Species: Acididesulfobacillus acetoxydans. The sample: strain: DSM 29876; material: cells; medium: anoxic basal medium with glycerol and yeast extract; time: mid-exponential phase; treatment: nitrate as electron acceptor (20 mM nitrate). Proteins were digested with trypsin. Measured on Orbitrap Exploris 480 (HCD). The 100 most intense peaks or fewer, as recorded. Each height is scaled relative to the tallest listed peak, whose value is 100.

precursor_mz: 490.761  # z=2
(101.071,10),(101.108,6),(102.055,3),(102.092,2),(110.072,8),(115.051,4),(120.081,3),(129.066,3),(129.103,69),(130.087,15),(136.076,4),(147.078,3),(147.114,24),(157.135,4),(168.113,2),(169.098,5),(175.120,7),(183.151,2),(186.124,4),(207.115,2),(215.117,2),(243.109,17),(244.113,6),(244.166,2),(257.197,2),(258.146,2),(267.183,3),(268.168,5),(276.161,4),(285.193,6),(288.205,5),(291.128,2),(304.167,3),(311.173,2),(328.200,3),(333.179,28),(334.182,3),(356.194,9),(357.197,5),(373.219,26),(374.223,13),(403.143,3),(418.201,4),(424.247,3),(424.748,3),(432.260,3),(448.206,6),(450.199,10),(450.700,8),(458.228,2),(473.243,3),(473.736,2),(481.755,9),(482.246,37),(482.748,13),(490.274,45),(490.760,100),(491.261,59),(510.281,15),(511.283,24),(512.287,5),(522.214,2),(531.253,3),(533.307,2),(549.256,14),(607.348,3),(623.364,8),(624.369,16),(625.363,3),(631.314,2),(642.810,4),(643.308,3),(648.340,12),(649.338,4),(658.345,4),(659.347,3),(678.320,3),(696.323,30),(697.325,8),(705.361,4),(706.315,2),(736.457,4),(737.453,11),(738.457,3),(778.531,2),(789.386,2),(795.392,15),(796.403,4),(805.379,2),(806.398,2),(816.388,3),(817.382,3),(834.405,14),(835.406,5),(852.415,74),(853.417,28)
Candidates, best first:
- KGVFTDGEK (confidence 0.99)
Modifications: none
Formula: C43H69N11O15
Intensity explained: 64%
Bonds covered: 8 of 8
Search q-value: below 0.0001
Observed mass: 979.507 Da
Order taken from the database: none
Explained peaks: 147.114 -> y1 | 333.179 -> y3 | 448.206 -> y4 | 549.256 -> y5 | 696.323 -> y6 | 795.392 -> y7 | 852.415 -> y8 | 186.124 -> b2 | 285.193 -> b3 | 432.260 -> b4 | 533.307 -> b5 | 648.340 -> b6 | 705.361 -> b7 | 834.405 -> b8 | 129.103 -> y1-H2O | 130.087 -> y1-NH3 | 258.146 -> y2-H2O | 418.201 -> y8-NH3^2 | 168.113 -> b2-H2O | 169.098 -> b2-NH3 | 267.183 -> b3-H2O | 268.168 -> b3-NH3 | 631.314 -> b6-NH3 | 816.388 -> b8-H2O | 101.108 -> a1 | 257.197 -> a3 | 481.755 -> precursor-H2O^2 | 482.246 -> precursor-NH3^2 | 490.760 -> precursor^2 | 304.167 -> internal GVF | 102.055 -> Imm-E | 120.081 -> Imm-F | 334.182 -> y3 13C | 482.748 -> precursor-NH3^2 13C | 491.261 -> precursor^2 13C | 649.338 -> b6 13C | 697.325 -> y6 13C | 796.403 -> y7 13C | 835.406 -> b8 13C | 853.417 -> y8 13C
Another precursor seems to contribute: GGQLIHPTR (2+, m/z 489.78): 115.051 -> b2 | 175.120 -> y1 | 243.109 -> b3 | 356.194 -> b4 | 373.219 -> y3 | 510.281 -> y4 | 623.364 -> y5